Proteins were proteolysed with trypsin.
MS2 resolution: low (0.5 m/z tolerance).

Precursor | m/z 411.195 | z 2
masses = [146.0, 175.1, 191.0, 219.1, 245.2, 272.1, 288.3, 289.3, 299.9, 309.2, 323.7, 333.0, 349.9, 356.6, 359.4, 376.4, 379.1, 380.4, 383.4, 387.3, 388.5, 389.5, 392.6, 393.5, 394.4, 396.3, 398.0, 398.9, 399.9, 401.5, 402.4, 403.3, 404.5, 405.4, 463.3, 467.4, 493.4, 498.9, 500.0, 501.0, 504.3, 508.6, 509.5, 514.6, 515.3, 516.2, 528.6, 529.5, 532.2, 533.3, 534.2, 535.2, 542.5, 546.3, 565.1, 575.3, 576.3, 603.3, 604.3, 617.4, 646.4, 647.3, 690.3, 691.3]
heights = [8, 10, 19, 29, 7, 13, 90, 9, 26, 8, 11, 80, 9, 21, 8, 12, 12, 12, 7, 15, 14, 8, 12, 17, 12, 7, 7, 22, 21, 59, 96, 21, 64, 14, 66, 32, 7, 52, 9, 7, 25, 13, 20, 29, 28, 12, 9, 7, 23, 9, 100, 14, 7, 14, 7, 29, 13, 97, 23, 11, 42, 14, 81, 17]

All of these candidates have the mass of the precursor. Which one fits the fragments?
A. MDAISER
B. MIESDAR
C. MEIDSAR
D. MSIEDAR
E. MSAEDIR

E, peptide MSAEDIR.

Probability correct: 99%
Assigned peaks: {"y1": 175.1, "y2": 288.3, "y4": 532.2, "y5": 603.3, "y6": 690.3, "b2": 219.1, "b5": 534.2, "b3-H2O": 272.1, "a2": 191.0, "precursor-H2O²⁺": 402.4, "y4 iso1": 533.3, "b5 iso1": 535.2, "y5 iso1": 604.3, "y6 iso1": 691.3}